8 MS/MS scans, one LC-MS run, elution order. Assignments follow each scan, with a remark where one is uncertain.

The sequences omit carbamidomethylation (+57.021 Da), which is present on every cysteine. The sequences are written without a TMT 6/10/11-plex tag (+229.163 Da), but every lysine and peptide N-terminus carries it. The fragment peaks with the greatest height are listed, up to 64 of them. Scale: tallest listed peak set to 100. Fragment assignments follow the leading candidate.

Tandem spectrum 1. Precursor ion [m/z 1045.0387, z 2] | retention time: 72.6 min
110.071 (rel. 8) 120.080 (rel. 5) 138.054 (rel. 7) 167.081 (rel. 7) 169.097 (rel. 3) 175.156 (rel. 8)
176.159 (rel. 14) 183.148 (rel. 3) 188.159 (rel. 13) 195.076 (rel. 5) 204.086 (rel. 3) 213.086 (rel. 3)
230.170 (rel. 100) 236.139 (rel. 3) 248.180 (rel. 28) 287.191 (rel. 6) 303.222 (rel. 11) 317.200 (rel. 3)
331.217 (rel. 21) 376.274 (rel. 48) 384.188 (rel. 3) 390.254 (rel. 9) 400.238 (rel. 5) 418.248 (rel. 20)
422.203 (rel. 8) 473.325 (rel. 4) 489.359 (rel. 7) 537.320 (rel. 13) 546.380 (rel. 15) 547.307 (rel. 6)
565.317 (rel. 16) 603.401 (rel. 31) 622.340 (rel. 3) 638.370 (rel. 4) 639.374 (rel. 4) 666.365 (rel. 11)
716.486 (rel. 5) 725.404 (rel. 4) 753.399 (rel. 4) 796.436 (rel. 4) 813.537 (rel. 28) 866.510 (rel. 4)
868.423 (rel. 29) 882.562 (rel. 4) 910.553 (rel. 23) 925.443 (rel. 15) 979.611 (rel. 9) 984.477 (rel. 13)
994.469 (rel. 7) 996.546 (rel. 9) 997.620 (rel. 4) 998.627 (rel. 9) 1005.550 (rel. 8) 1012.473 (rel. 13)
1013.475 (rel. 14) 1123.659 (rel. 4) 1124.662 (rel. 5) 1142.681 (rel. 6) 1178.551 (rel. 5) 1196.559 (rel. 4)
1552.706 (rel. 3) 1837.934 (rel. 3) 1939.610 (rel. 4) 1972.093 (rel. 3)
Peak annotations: imm F 120.080 | whole tag 230.170 | a1 303.222 | b1 331.217 | y1 376.274 | a2 390.254 | b2-H2O 400.238 | b2 418.248 | y2 489.359 | a3 537.320 | y3 546.380 | b3-H2O 547.307 | b3 565.317 | y4 603.401 | a4 638.370 | b4 666.365 | y5 716.486 | a5 725.404 | b5 753.399 | y6 813.537 | b6 868.423 | y7-H3PO4 882.562 | b7 925.443 | y8-H3PO4 979.611 | a8 984.477 | b8-H2O 994.469 | b8 1012.473 | b8 M+1 1013.475 | y10-H3PO4 1123.659 | b10-H3PO4 1178.551
Candidates:
#1 TSFTSDGSPS[Phospho]PLGGIK | 98%

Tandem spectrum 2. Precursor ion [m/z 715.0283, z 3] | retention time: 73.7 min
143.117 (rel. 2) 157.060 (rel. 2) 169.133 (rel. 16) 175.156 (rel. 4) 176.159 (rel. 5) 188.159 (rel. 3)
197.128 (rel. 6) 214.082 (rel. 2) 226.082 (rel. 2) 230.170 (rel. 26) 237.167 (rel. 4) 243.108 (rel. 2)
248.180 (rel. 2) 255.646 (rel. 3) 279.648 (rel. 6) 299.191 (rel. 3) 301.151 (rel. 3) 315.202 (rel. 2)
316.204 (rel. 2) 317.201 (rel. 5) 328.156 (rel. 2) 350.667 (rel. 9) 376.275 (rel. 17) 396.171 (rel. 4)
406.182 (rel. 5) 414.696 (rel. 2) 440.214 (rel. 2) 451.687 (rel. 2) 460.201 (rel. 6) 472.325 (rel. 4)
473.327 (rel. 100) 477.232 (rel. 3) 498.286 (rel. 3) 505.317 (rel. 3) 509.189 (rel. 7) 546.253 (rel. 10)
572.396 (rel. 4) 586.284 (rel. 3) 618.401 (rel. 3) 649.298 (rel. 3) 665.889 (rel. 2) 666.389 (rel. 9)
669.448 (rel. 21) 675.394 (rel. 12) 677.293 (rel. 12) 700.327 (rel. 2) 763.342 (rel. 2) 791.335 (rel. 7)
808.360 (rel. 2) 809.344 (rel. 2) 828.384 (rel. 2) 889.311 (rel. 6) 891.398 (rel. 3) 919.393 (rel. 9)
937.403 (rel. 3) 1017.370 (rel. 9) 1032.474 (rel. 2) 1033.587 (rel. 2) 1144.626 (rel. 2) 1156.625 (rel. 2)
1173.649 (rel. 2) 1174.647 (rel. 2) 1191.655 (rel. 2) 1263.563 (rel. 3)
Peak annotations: int. PV-CO 169.133 | int. PV 197.128 | whole tag 230.170 | y2^2+ 237.167 | int. NQ 243.108 | b1 317.201 | y1 376.275 | y2 473.327 | b2 477.232 | b3-H3PO4 546.253 | y3 572.396 | y4 669.448 | b4-H3PO4 677.293 | b5-H3PO4 791.335 | b5 889.311 | b6-H3PO4 919.393 | b6 1017.370 | b7-H3PO4 1032.474 | b10-H3PO4 1263.563
Candidates:
#1 SCS[Phospho]MNQLSSGIPVPK | 99%

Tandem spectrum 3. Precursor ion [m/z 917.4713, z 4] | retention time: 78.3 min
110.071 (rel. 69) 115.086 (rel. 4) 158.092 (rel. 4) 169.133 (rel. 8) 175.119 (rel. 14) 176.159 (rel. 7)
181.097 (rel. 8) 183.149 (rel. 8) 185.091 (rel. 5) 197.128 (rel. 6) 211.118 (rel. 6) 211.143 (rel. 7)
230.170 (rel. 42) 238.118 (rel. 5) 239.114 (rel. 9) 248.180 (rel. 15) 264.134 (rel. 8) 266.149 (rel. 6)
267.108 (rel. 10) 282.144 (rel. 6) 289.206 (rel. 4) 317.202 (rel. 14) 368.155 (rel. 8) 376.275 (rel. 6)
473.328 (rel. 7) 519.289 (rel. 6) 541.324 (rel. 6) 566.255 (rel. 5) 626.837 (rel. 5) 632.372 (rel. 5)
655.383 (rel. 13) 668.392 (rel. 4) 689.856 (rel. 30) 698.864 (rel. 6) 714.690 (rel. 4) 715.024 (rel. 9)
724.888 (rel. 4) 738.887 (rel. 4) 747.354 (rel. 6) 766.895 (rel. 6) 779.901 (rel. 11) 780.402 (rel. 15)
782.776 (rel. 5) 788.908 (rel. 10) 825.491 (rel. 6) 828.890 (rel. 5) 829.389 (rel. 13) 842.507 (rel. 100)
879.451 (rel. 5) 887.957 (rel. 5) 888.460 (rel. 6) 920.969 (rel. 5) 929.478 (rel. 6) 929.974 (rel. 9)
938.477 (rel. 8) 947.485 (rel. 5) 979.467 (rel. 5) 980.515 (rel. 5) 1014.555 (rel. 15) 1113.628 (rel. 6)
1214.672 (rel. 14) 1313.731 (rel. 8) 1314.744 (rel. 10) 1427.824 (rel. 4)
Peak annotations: imm H 110.071 | y1-NH3 158.092 | y1 175.119 | int. PL-CO 183.149 | int. PS 185.091 | int. TH-CO 211.118 | int. PL 211.143 | whole tag 230.170 | int. TH 239.114 | int. HE 267.108 | a1 289.206 | b1 317.202 | int. THE 368.155 | y5 519.289 | int. PTTHE 566.255 | b10^2+ 626.837 | y6 632.372 | b12-H3PO4^2+ 689.856 | b19^3+ 747.354 | b14-H3PO4^2+ 788.908 | b14-H2O^2+ 828.890 | b14-NH3^2+ 829.389 | y8 842.507 | b16-H3PO4^2+ 887.957 | b16-H3PO4^2+ M+1 888.460 | b17-H3PO4^2+ 938.477 | b7-NH3 980.515 | y10 1014.555 | y11 1113.628 | y12 1214.672 | y13 1313.731 | y13 M+1 1314.744
Candidates:
#1 SPGCRPLPSAGS[Phospho]PTPTTHEIVTVGDPLLSSGLR at M+1 | 70%
#2 SPGCRPLPSAGSPT[Phospho]PTTHEIVTVGDPLLSSGLR at M+1 | 15%
The doubt is over which residue is modified.

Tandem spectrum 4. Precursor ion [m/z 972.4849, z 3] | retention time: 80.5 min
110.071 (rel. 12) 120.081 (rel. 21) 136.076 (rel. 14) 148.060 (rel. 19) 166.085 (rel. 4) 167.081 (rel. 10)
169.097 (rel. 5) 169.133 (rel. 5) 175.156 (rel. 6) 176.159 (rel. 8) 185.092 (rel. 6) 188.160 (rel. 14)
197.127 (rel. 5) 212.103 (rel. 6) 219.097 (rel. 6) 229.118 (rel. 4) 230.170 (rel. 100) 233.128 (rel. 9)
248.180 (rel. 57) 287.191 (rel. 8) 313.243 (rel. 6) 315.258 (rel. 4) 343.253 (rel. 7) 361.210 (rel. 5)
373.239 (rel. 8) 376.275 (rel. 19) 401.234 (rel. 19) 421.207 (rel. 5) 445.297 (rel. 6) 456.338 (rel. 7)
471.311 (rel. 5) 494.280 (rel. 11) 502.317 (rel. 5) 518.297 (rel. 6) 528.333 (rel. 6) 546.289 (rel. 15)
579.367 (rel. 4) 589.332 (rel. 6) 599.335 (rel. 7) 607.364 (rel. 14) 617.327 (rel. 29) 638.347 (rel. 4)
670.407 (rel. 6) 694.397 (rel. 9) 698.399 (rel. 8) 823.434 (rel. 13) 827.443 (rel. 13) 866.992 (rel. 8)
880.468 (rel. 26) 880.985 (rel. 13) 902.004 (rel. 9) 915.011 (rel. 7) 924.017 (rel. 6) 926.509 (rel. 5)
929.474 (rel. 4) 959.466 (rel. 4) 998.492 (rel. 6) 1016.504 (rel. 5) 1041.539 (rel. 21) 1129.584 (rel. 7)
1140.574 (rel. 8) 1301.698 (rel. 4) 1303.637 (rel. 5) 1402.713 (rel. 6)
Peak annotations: imm F 120.081 | y1 166.085 | whole tag 230.170 | b1 361.210 | y4 421.207 | a3 518.297 | b3 546.289 | a4 589.332 | b4 617.327 | b7 929.474 | b8-H2O 998.492 | b8 1016.504 | b9 1129.584
Candidates:
#1 MGQAPSQSLLPPAQDQPRS[Phospho]PVPSAF | 55%
#2 MGQAPSQSLLPPAQDQPRSPVPS[Phospho]AF | 25%
The doubt is over which residue is modified.

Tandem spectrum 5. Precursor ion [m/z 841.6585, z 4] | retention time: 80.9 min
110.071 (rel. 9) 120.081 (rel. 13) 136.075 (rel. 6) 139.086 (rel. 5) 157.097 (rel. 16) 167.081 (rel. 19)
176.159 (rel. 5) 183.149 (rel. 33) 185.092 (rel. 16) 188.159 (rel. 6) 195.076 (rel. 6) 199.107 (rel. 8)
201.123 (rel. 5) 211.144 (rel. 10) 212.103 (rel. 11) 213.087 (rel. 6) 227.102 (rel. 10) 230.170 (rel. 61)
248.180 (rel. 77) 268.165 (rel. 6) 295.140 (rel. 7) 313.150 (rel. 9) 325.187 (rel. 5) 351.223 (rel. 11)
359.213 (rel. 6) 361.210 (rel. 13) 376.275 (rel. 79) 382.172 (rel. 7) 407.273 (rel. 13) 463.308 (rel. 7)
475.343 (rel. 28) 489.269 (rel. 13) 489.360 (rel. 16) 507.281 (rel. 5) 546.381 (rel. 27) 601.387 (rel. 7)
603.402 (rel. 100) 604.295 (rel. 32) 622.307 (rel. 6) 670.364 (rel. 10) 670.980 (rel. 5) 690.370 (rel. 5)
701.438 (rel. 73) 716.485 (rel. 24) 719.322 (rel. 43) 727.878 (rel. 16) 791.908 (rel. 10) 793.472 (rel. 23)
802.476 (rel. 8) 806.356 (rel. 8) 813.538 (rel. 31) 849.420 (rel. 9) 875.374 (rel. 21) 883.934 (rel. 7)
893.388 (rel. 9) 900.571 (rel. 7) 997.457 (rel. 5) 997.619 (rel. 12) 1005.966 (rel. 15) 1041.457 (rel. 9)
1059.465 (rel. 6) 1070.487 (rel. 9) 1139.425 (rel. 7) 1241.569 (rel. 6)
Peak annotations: imm F 120.081 | whole tag 230.170 | int. PLG 268.165 | int. PNT-H2O 295.140 | int. PNT 313.150 | int. PLGG 325.187 | y1 376.275 | y6^2+ 407.273 | y2 489.360 | y3 546.381 | y4 603.402 | y5 716.485 | y6 813.538 | y7 900.571 | y8 997.619
Candidates:
#1 M[Oxidation]QNNSS[Phospho]PSISPNTSFTSDGSPSPLGGIK at M+2 | 50%
#2 M[Oxidation]QNNS[Phospho]SPSISPNTSFTSDGSPSPLGGIK at M+2 | 20%
#3 M[Oxidation]QNNSSPSIS[Phospho]PNTSFTSDGSPSPLGGIK at M+2 | 10%
The doubt is over which residue is modified.

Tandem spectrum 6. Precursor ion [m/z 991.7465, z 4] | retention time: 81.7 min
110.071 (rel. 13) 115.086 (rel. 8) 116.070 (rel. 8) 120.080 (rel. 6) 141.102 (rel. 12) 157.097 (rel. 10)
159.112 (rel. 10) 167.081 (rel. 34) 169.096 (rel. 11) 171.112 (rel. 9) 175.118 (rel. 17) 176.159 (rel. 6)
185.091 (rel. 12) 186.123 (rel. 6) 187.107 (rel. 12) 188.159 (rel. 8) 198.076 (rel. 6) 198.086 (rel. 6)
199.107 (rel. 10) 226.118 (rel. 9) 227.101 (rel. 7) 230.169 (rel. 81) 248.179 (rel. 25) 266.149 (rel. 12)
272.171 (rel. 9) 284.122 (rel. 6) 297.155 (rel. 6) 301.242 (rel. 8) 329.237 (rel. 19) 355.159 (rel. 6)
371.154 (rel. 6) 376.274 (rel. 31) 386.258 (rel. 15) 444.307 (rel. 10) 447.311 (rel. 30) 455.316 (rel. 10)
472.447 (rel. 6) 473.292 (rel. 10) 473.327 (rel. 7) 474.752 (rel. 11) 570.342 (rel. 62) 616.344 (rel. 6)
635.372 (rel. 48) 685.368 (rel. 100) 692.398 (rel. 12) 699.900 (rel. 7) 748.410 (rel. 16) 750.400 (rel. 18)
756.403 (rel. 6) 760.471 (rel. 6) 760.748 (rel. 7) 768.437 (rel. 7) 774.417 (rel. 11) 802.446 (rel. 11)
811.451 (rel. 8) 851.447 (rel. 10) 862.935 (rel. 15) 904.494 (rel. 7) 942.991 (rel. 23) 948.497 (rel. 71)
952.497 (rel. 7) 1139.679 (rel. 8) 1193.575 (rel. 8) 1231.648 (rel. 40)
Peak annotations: int. PA-CO 141.102 | int. SP-CO 157.097 | int. SV-CO 159.112 | int. SP-H2O 167.081 | int. PA 169.096 | int. PT-CO 171.112 | int. SP 185.091 | int. SV 187.107 | int. PT 199.107 | whole tag 230.169 | int. PAQ 297.155 | a1 301.242 | b1 329.237 | int. PTN[Deamidated]G 371.154 | y1 376.274 | y2 447.311 | int. PK 455.316 | b3 473.292 | y7^2+ 474.752 | b4 570.342 | y4 635.372 | b5 685.368 | y5 750.400 | y6 851.447 | y7 948.497 | b7 1139.679 | y10 1231.648
Candidates:
#1 VSGPDPKPGS[Phospho]NCSPAQSVLSEVPSVPTN[Deamidated]GMAK at M+1 | 90%

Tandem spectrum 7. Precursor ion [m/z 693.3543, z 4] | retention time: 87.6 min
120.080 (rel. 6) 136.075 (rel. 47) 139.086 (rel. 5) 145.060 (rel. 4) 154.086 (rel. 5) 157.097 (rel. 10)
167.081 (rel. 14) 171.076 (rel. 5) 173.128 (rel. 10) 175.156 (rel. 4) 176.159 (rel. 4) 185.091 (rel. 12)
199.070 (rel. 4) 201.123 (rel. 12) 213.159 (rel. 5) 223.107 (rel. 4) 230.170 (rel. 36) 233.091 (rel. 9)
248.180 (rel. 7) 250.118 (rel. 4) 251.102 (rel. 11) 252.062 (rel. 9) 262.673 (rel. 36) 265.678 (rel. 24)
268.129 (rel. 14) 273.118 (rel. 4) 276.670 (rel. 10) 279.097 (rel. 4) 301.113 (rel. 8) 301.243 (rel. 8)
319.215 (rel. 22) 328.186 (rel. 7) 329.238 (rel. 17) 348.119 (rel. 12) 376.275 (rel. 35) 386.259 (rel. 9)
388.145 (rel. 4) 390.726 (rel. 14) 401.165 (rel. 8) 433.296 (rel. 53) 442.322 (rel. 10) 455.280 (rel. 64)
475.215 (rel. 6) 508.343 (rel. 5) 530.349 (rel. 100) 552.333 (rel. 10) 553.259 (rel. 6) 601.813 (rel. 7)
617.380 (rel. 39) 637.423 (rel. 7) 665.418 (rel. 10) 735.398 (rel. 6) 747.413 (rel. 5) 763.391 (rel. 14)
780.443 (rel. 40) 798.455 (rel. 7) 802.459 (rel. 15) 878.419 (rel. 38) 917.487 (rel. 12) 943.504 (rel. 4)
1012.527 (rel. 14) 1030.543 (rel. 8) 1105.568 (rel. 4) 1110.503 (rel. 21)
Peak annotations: imm Y 136.075 | int. PS-CO 157.097 | int. PS-H2O 167.081 | int. SL-CO 173.128 | int. PS 185.091 | int. SL 201.123 | int. LV 213.159 | int. YS-CO 223.107 | whole tag 230.170 | int. YS-H2O 233.091 | int. YS 251.102 | y3^2+ 265.678 | int. GQS 273.118 | int. DY 279.097 | int. N[Deamidated]GQ 301.113 | a1 301.243 | int. LVD 328.186 | b1 329.238 | y1 376.275 | b2 386.259 | int. N[Deamidated]GQS 388.145 | int. PSTN[Deamidated] 401.165 | y2 433.296 | b3-H3PO4 455.280 | y3 530.349 | b4-H3PO4 552.333 | b3 553.259 | y10^2+ 601.813 | y4 617.380 | b5-H3PO4 665.418 | a5 735.398 | b5 763.391 | b6-H3PO4 780.443 | y6 802.459 | b6 878.419 | y7 917.487 | b7-H3PO4 943.504 | b8-H3PO4 1030.543 | y9 1105.568 | b8-H2O 1110.503
Candidates:
#1 VGS[Phospho]PLDYSLVDLPSTN[Deamidated]GQSPGK | 90%

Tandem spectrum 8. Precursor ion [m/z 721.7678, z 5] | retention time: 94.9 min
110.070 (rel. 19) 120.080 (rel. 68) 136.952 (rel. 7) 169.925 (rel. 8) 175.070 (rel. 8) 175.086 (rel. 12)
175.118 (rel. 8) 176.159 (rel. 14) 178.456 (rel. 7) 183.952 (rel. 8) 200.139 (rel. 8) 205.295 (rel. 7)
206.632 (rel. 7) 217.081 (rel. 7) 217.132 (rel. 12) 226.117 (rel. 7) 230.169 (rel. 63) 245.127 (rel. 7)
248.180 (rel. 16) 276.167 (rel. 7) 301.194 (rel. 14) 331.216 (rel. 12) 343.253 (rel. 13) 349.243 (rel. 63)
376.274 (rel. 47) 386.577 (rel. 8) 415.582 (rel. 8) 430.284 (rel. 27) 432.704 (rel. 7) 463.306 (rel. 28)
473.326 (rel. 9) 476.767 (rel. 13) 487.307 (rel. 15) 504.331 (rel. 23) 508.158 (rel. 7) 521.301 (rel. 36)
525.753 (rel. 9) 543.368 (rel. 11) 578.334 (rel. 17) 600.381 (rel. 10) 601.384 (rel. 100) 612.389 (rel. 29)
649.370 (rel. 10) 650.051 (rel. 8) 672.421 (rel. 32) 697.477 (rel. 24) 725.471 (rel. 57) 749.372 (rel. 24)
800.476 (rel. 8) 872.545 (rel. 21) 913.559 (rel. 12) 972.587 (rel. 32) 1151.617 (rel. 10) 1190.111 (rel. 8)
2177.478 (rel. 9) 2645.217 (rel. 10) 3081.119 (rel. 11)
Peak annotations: imm F 120.080 | int. PQ 226.117 | whole tag 230.169 | y3^2+ 301.194 | b1 331.216 | y1 376.274 | b2 430.284 | y2-NH3 487.307 | y2 504.331 | b3 543.368 | y3 601.384 | b4-H3PO4 612.389 | y4 672.421 | b5-H3PO4 725.471 | y5 800.476 | b6-H3PO4 872.545 | y6 913.559
Candidates:
#1 TVLS[Phospho]LFDEEEDKM[Oxidation]EDQNIIQAPQK at M+1 | 75%
#2 TVLS[Phospho]LFDEEEDKM[Oxidation]EDQN[Deamidated]IIQAPQK | 15%
A deamidated peptide is hard to tell from a heavier isotope of the unmodified one.

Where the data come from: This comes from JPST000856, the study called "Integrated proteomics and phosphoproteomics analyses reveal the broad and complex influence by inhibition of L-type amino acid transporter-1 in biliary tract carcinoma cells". Sample organism: Homo sapiens. Four biliary tract cancer cell lines were treated with the LAT1-specific inhibitor JPH203 to examine changes in protein expression and phosphorylation signalling. Treated and control samples of each cell line were labelled with tandem mass tags and analysed as whole proteome and as IMAC-enriched phosphoproteome, each labelled set split into several fractions. Recorded for this sample: strain: KKU-213; material: biliary tract cancer cells; extract: IMAC phosphopeptide enrichment. The digestion used trypsin. The instrument in this experiment was Q Exactive.